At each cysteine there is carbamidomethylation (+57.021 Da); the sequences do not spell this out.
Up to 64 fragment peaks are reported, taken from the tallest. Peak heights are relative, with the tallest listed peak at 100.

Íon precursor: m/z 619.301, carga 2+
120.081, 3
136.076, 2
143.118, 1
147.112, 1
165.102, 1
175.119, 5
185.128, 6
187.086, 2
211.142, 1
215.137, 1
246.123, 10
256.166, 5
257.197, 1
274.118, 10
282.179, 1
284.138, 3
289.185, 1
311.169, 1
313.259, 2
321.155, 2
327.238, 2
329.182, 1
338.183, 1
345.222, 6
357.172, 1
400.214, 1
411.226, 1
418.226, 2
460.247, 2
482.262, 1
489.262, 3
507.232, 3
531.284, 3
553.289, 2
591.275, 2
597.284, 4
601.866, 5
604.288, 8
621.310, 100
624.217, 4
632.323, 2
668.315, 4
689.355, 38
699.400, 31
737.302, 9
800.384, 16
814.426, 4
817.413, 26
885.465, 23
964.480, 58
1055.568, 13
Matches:
  SWFQGTADAVR (very strong, 99%)
Calculated mass: 1236.5887 Da
Explained intensity: 41%
Bonds covered: 7 of 10
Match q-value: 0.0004
Source protein: Glucose-1-phosphate adenylyltransferase (STA6, Q9LLL6)
Measured neutral mass: 1236.587 Da
Peak annotations:
- immonium F, 120.081
- y1, 175.119
- a2, 246.123
- b2, 274.118
- y3, 345.222
- internal ADAV, 357.172
- y4, 460.247
- y5, 531.284
- y7, 689.355
- y8-NH3, 800.384
- y8, 817.413
- y9, 964.480

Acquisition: The material is from Chlamydomonas reinhardtii. Sample conditions: material: cells, membrane-enriched pellet; treatment: UV-B; time: 16 h; medium: High Salt Medium. The protease used was trypsin. Mass spectrometer: Q Exactive HF.